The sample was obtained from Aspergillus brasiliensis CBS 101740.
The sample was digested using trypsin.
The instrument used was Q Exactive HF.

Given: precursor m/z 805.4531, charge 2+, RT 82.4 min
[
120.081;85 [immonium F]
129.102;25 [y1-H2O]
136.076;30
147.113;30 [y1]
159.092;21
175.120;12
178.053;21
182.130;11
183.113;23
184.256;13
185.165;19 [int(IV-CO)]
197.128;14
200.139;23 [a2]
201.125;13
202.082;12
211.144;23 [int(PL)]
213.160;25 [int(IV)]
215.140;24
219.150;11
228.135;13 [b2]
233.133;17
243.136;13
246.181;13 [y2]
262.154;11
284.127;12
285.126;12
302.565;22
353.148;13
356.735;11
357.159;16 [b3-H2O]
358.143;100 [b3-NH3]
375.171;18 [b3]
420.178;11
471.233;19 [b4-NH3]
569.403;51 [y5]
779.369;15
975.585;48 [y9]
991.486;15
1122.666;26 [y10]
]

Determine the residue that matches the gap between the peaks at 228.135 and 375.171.
That is a gap of 147.036, so it matches methionine (M) with oxidation (residue mass 147.035).

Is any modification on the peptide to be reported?
Affirmative: oxidation on M3.

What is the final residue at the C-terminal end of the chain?
Lysine (K)

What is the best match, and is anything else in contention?
QVM(ox)LFSATFPLIVK (secure, 99%)

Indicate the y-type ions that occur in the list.
y1, y2, y5, y9 and y10.

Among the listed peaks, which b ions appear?
b2 and b3.